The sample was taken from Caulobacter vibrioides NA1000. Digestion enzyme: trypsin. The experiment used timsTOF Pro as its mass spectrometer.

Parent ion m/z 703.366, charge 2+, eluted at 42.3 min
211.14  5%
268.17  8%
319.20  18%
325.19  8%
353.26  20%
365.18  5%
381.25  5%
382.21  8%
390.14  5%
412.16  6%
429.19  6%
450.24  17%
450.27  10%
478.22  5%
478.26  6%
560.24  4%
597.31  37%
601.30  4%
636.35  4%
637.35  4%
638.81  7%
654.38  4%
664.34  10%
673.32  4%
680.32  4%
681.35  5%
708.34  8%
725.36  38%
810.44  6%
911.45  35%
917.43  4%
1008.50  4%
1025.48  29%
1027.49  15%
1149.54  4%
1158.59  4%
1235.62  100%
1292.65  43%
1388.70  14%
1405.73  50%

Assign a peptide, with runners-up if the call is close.
LGPINWQFMATK
P(correct): 99%
Other possibilities: none close

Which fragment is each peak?
319.20: y3; 450.24: y4; 597.31: y5; 725.36: y6; 911.45: y7; 1025.48: y8; 1235.62: y10; 1292.65: y11; 268.17: b3; 381.25: b4; 708.34: y6-NH3; 478.26: b5-NH3; 664.34: b6-NH3; 353.26: a4; 1405.73: precursor; 211.14: internal-PI; 325.19: internal-PIN; 382.21: internal-GPIN; 429.19: internal-NWQ; 478.22: internal-QFMA

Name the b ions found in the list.
b3 and b4.